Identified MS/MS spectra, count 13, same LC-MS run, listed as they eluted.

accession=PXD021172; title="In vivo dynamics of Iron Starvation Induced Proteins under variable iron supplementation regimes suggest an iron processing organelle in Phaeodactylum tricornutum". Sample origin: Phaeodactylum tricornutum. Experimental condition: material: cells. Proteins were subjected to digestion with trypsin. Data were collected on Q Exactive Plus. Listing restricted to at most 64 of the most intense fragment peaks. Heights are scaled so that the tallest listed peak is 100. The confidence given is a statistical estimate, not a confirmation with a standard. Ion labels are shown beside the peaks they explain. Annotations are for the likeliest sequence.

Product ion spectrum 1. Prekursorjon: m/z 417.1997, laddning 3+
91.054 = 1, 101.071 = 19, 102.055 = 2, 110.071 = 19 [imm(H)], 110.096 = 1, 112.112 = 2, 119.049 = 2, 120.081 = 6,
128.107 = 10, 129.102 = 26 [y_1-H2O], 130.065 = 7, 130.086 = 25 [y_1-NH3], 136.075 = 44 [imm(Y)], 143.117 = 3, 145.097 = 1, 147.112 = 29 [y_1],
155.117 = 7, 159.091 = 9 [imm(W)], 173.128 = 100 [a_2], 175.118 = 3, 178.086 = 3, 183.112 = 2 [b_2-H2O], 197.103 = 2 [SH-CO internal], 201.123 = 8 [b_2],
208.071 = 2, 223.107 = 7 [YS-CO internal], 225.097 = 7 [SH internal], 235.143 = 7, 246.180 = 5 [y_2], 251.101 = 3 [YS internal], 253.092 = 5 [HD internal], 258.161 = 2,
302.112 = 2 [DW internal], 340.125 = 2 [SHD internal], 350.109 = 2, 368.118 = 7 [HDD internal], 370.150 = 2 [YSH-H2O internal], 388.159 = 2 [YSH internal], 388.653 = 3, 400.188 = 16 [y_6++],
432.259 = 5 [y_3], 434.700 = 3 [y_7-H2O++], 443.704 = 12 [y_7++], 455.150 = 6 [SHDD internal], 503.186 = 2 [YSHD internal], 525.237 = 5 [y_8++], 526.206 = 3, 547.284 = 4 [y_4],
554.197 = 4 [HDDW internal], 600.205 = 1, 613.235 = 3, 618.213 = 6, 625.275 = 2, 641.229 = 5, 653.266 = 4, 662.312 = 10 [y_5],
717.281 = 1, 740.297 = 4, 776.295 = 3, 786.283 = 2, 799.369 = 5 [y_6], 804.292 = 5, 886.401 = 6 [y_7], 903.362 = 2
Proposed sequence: TVYSHDDWVK (99%)
Precursor mass error: -0.2 ppm; Cleavages seen: 8 of 9; Protein: Uncharacterized protein (PTTT1_LOCUS10277, A0A8J9TGH0)

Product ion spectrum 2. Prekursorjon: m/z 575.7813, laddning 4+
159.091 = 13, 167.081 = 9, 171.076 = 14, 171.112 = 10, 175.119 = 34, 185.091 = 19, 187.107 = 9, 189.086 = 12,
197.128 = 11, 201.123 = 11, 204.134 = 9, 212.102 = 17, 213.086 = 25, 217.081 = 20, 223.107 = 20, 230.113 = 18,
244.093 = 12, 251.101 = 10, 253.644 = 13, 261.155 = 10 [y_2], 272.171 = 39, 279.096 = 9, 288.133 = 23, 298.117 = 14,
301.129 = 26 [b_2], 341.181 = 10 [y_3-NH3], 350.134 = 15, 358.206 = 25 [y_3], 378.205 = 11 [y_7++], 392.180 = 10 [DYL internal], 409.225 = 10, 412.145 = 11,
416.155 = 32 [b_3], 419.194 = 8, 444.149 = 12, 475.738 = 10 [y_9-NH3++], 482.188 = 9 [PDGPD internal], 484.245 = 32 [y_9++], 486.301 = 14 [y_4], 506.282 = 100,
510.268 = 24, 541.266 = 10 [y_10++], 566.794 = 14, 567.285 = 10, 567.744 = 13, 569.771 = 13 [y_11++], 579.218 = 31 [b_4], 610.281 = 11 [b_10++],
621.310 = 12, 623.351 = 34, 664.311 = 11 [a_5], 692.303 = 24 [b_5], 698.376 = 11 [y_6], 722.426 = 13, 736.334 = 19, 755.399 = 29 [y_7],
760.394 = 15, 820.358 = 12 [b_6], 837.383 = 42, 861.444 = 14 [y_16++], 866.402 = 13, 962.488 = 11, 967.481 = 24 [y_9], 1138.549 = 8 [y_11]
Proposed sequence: YHDYLQTQIGNPDGPDKPNK (99%)
Precursor mass error: +4.0 ppm; Cleavages seen: 13 of 19; Protein: fructose-bisphosphate aldolase (FbaC2, Q84X64)

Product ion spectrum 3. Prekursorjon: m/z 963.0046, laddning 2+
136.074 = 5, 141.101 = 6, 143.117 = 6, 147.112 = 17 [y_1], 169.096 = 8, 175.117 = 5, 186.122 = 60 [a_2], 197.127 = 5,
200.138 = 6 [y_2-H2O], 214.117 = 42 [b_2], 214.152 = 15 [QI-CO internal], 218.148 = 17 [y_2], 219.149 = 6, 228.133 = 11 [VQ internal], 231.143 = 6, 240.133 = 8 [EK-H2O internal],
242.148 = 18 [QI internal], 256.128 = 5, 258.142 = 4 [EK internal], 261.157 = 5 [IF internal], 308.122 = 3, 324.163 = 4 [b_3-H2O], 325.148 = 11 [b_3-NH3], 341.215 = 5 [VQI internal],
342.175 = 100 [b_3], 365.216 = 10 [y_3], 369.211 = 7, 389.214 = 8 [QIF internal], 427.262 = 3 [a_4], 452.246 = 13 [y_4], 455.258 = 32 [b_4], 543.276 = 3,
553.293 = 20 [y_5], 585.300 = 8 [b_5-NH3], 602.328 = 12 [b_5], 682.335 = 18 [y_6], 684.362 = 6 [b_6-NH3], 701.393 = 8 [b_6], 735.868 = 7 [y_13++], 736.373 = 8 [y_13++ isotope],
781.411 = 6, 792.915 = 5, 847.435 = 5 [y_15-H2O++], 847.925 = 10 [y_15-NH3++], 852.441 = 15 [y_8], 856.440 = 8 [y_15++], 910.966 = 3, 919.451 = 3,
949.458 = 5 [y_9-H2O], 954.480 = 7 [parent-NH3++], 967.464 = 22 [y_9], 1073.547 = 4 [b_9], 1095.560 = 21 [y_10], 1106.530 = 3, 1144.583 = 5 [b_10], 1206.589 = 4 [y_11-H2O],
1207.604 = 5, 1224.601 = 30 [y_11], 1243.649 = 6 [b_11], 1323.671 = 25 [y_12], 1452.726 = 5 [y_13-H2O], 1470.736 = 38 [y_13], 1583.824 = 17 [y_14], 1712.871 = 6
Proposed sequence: NVQIFVEKDAVETSFAK (99%)
Precursor mass error: +0.2 ppm; Cleavages seen: 15 of 16; Protein: Photosystem I P700 chlorophyll a apoprotein A1 (psaA, A0T0L9)

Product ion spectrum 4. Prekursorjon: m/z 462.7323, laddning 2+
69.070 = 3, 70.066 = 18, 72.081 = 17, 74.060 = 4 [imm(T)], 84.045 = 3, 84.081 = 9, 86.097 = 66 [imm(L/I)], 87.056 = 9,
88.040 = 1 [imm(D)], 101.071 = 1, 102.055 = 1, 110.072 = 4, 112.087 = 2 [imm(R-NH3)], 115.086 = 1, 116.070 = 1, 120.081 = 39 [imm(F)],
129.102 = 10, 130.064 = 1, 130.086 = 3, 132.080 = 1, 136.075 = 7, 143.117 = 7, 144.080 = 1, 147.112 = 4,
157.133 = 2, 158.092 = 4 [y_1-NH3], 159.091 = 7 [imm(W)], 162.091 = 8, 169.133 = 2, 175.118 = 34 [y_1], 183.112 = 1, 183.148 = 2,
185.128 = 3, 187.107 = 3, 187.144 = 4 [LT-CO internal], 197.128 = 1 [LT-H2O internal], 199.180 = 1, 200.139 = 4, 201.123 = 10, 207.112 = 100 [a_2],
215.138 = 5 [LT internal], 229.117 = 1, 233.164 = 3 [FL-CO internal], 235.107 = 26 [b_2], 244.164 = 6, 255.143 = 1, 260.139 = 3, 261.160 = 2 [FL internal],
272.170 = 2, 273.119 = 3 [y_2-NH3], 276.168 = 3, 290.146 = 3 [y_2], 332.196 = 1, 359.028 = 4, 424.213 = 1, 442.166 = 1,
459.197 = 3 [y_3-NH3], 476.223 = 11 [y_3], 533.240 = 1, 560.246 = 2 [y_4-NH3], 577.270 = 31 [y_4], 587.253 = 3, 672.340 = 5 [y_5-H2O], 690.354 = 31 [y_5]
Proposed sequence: SFLTWDR (99%)
Precursor mass error: -0.1 ppm; Cleavages seen: 5 of 6; Protein: Uncharacterized protein (PHATRDRAFT_44332, B7FTR2)

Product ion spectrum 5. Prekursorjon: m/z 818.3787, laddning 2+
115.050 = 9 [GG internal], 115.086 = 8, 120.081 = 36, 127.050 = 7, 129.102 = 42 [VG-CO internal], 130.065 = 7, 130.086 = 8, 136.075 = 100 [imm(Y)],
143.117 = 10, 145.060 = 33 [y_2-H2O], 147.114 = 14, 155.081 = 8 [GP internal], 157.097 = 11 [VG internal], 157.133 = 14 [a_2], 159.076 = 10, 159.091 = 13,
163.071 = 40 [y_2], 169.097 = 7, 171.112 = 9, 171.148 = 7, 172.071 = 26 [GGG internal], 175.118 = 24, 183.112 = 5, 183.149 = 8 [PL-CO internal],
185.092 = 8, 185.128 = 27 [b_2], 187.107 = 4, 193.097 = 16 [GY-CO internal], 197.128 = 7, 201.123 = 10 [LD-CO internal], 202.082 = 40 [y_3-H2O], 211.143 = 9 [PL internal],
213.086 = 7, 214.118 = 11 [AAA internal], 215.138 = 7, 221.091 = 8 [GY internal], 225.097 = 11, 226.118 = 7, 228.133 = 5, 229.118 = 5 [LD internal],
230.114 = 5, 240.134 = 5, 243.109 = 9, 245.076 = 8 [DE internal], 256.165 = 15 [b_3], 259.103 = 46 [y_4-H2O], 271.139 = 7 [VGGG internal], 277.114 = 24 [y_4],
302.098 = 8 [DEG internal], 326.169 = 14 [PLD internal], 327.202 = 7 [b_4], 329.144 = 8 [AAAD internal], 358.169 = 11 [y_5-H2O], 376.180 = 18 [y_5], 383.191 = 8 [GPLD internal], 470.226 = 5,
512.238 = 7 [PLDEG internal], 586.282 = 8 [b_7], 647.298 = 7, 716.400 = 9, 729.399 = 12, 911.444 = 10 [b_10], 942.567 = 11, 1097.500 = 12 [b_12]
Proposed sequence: LAAADSGPLDEGYVGGGS (99%)
Precursor mass error: +0.3 ppm; Cleavages seen: 9 of 17; Protein: Uncharacterized protein (PTTT1_LOCUS49357, A0A8J9XCC0)

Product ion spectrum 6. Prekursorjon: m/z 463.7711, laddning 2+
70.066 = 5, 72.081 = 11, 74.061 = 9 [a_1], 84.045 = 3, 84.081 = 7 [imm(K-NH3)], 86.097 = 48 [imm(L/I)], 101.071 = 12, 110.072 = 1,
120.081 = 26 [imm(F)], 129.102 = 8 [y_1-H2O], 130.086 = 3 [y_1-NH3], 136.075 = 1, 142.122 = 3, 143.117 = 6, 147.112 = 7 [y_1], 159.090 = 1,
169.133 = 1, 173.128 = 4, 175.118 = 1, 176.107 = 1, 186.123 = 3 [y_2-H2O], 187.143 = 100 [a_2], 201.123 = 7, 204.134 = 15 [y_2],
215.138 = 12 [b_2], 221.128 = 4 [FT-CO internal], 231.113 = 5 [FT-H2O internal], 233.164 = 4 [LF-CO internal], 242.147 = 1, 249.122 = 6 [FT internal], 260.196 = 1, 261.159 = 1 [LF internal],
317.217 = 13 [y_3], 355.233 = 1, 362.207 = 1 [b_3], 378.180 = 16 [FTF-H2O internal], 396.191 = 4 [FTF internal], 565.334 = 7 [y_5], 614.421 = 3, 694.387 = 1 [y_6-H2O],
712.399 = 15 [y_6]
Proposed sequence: TLFTFLGK (99%)
Precursor mass error: +0.4 ppm; Cleavages seen: 5 of 7; Protein: Clu domain-containing protein (PHATRDRAFT_43732, B7FT97)

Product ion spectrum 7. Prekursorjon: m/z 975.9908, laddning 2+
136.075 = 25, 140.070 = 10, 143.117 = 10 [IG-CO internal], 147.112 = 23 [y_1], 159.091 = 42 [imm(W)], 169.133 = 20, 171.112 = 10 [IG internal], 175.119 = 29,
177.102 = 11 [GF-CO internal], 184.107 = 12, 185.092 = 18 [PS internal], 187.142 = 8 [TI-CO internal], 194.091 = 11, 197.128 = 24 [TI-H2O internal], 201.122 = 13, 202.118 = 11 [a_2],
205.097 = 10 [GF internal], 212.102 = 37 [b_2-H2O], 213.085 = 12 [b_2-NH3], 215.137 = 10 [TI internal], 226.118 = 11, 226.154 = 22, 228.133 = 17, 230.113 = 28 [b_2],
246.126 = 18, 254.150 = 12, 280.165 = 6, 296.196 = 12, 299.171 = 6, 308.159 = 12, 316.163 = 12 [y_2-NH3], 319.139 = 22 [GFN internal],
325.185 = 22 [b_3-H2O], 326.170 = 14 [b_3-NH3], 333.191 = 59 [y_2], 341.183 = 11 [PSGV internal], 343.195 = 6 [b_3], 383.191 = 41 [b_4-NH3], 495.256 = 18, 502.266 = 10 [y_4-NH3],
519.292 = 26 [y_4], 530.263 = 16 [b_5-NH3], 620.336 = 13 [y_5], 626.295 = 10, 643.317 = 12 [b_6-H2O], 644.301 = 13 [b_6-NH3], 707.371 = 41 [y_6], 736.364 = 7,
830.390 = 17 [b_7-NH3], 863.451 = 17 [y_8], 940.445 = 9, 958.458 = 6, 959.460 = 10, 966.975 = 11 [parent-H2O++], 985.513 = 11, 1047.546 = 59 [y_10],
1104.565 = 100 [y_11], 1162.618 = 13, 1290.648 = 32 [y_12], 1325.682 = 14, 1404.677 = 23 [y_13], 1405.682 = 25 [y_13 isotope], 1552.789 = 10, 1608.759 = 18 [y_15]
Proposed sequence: QTIGFNWGPSGVSTSVWK (99%)
Precursor mass error: +1.8 ppm; Cleavages seen: 12 of 17; Protein: Nitrate reductase (Q5EZ46)

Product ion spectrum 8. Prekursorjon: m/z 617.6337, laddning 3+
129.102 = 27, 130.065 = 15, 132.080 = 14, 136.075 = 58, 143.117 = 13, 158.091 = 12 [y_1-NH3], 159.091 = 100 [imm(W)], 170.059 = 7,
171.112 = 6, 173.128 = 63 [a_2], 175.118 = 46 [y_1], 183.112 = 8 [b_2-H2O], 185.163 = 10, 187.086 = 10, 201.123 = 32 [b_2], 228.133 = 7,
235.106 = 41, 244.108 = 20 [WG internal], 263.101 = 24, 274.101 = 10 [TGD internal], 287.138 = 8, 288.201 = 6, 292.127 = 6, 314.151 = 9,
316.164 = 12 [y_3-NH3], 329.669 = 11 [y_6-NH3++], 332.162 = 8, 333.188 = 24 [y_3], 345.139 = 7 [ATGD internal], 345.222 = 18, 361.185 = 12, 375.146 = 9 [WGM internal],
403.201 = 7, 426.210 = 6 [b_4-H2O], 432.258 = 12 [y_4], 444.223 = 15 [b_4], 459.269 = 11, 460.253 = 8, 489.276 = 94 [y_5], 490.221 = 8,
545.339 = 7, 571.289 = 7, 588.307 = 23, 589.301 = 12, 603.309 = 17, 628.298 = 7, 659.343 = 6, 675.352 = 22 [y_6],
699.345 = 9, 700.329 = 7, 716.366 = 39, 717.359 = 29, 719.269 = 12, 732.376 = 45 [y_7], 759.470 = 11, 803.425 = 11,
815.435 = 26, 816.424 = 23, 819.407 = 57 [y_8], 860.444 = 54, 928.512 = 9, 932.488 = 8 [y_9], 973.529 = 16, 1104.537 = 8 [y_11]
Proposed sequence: SIWGMATGDISGWGVSAR (99%)
Precursor mass error: +0.6 ppm; Cleavages seen: 11 of 17; Protein: Gfo/Idh/MocA-like oxidoreductase N-terminal domain-containing protein (PHATRDRAFT_49287, B7GA38)

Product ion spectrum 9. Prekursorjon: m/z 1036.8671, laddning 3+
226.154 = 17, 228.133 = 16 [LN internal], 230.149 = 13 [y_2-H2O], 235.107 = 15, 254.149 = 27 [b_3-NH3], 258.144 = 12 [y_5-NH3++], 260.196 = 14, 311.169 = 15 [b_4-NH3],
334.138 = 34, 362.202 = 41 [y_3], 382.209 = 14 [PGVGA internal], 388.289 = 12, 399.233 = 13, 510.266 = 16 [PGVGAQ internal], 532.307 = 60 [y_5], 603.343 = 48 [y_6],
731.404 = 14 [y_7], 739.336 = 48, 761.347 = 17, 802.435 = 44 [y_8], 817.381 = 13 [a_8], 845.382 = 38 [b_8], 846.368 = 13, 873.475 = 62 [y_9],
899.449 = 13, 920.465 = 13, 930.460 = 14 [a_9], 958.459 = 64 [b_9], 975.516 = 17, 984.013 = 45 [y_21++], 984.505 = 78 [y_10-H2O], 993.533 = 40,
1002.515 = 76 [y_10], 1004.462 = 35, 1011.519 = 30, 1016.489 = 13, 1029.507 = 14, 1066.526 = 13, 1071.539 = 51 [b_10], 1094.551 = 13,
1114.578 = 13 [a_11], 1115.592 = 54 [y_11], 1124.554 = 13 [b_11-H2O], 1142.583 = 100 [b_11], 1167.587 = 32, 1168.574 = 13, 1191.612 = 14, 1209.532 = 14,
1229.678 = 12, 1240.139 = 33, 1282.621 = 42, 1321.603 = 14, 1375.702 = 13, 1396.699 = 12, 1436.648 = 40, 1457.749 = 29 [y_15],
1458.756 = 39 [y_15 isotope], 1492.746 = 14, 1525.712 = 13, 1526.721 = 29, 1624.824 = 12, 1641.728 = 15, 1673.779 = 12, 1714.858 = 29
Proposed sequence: KAAGDDTWILAPGVGAQGGDLLEAAQAGLNTK (90%)
Precursor mass error: -3.0 ppm; Cleavages seen: 13 of 31

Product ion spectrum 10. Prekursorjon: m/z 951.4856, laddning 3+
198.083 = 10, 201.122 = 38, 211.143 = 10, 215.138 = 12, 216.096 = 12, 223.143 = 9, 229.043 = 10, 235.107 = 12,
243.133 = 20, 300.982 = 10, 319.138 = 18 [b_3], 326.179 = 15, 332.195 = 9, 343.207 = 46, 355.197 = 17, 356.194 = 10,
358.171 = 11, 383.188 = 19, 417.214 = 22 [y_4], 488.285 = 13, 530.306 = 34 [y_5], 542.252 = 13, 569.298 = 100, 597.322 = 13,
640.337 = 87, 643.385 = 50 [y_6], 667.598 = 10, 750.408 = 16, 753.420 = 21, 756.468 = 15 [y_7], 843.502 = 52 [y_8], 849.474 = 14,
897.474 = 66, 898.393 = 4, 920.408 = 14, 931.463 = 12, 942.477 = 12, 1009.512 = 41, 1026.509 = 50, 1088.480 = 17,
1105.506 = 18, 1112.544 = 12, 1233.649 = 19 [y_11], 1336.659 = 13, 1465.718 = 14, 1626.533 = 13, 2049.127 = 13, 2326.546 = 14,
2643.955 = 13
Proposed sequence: FGNLGWQSTSGIGNSLDFQSIILNGAR (90%)
Precursor mass error: +3.4 ppm; Cleavages seen: 7 of 26; Protein: Carrier domain-containing protein (PTTT1_LOCUS24801, A0A8J9S718)

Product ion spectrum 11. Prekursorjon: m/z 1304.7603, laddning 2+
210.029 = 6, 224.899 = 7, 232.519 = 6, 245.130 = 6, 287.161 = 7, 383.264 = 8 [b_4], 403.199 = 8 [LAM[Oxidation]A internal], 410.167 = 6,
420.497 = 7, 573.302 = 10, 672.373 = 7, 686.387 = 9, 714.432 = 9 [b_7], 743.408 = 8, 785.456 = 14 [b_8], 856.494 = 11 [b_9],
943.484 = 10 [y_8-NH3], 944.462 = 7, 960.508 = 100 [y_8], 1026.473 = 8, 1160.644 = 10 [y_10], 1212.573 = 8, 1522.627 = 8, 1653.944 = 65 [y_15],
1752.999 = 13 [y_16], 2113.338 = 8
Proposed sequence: LLGVLAM[Oxidation]AAVPLGLITVPFIENVNK (90%)
Precursor mass error: -0.5 ppm; Cleavages seen: 7 of 24; Protein: Cytochrome b6-f complex subunit 4 (petD, A0T0B7)

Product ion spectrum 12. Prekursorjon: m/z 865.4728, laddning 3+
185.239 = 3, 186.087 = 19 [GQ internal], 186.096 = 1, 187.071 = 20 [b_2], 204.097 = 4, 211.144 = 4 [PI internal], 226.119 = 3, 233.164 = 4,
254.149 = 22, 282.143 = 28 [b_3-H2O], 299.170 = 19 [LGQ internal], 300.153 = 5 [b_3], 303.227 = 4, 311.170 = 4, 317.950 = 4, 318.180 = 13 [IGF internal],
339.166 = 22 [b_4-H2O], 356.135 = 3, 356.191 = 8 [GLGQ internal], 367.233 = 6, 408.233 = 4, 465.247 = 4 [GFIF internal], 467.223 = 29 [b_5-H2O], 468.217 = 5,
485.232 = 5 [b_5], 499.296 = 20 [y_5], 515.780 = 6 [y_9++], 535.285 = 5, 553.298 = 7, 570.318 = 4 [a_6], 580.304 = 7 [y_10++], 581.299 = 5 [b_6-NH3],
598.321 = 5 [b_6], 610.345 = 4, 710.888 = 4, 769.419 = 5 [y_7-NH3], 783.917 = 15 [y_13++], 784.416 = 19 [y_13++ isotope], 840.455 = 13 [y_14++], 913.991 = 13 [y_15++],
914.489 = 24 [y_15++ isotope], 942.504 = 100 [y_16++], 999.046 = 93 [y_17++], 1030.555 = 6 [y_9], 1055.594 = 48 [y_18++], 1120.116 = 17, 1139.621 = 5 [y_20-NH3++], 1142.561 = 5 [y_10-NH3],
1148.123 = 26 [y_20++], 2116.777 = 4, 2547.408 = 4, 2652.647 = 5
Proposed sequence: EGLGQIIGFIFFLEMIMRPIGGR (99%)
Precursor mass error: +2.0 ppm; Cleavages seen: 11 of 22; Protein: Uncharacterized protein (PTTT1_LOCUS15334, A0A8J9T9Z0)

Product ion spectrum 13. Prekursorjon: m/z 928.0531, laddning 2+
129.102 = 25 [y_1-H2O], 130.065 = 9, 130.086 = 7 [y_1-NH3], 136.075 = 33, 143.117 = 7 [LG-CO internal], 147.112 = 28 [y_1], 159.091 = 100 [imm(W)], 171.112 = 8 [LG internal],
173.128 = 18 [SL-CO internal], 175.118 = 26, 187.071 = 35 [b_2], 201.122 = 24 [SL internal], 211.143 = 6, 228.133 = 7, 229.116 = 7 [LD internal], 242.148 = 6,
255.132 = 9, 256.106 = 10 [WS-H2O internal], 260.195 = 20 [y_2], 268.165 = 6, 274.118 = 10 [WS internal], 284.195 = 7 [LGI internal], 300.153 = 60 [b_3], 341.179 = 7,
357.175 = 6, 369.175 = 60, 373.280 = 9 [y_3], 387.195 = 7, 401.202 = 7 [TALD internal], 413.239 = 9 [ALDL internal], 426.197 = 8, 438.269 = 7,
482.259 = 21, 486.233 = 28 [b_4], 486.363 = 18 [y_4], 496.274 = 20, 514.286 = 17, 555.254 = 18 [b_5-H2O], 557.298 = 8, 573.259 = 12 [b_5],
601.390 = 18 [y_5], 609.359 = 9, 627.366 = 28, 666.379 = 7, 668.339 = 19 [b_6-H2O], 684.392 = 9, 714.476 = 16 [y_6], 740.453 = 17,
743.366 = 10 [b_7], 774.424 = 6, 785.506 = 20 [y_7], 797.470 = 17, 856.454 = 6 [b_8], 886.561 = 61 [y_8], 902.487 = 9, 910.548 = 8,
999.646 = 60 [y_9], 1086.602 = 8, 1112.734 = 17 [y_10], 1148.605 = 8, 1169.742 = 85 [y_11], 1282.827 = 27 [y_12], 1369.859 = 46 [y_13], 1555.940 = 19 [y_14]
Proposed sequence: DAIWSLGILTALDLLLK (99%)
Precursor mass error: +2.7 ppm; Cleavages seen: 15 of 16; Protein: Uncharacterized protein (PHATRDRAFT_37959, B7G4J1)